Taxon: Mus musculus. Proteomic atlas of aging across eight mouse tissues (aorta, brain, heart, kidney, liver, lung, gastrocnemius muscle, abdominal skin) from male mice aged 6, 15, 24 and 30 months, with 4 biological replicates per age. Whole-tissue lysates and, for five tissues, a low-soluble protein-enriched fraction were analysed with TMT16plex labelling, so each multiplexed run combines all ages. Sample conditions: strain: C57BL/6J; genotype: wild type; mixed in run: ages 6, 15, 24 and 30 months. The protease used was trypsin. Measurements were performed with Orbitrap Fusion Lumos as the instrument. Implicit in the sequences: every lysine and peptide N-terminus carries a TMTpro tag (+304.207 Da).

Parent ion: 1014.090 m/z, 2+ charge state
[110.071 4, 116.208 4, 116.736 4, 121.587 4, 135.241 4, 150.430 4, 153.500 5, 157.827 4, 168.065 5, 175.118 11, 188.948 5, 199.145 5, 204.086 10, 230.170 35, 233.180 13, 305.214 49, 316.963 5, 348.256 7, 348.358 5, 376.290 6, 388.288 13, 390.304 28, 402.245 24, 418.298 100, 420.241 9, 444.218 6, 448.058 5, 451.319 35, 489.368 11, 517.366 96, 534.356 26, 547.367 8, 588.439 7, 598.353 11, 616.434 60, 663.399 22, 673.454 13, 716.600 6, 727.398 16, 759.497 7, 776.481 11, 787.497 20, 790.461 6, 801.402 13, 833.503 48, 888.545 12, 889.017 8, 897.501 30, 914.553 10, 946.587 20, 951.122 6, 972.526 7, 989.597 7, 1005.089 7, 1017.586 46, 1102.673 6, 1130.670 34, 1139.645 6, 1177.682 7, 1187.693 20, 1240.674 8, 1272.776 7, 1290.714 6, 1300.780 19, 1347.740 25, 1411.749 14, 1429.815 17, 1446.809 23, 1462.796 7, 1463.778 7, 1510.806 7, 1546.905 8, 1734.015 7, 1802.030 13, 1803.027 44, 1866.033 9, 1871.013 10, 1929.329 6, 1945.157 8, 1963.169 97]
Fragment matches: 199.145 -> int VV, 305.214 -> tag ion, 390.304 -> a1, 418.298 -> b1, 451.319 -> y1, 489.368 -> a2, 517.366 -> b2, 534.356 -> y2-CH4SO, 588.439 -> a3, 598.353 -> y2, 616.434 -> b3, 663.399 -> y3-CH4SO, 673.454 -> b4, 727.398 -> y3, 776.481 -> y4-CH4SO, 787.497 -> b5, 833.503 -> y5-CH4SO, 888.545 -> b6, 897.501 -> y5, 946.587 -> y6-CH4SO, 989.597 -> a7, 1005.089 -> parent-H2O^2+, 1017.586 -> b7, 1102.673 -> a8, 1130.670 -> b8, 1187.693 -> b9, 1240.674 -> y8, 1272.776 -> a10, 1290.714 -> y9-CH4SO, 1300.780 -> b10, 1347.740 -> y10-CH4SO, 1411.749 -> y10, 1429.815 -> b11, 1446.809 -> y11-CH4SO, 1510.806 -> y11
Candidate: LVVGNTEIGIEM(+15.99)K, 0.99
Intensity explained: 64%
Cleavages seen: 12 of 12
From protein: Xanthine dehydrogenase/oxidase (Xdh, Q00519)
Residues: 259-271
Taxon: Mus musculus
Order not fixed by the main ion series: none